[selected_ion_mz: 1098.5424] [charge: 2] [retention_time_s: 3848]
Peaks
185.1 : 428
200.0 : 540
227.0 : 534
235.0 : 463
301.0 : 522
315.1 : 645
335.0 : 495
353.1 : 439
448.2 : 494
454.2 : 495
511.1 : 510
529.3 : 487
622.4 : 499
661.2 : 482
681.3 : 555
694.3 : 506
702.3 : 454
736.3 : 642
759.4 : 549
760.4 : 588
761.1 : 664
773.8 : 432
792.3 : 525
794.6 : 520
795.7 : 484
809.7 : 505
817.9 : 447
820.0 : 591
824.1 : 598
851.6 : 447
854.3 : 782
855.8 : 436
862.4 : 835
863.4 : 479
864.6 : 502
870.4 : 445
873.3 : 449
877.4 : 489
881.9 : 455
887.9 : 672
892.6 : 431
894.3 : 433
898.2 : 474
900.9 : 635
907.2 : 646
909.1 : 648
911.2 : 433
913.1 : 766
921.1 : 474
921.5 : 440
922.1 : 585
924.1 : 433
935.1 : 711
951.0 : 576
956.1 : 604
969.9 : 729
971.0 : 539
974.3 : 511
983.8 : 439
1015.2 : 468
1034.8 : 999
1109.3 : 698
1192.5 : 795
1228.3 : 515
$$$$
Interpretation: LNIGHSNANITGEQALFDGQP 55%
Neutral mass: 2195.070 Da
Fragment annotation:
  301.0 y3
  622.4 b6
  736.3 b7
  921.5 b9
  1192.5 b12
  200.0 a2

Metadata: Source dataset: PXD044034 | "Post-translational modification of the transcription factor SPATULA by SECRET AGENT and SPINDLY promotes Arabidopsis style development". Sample origin: Arabidopsis thaliana. The sample: material: inflorescence. Enzyme used for proteolysis: trypsin. Spectra were recorded on Orbitrap Fusion using HCD fragmentation. The fragment scans are low resolution (about ±0.5 m/z).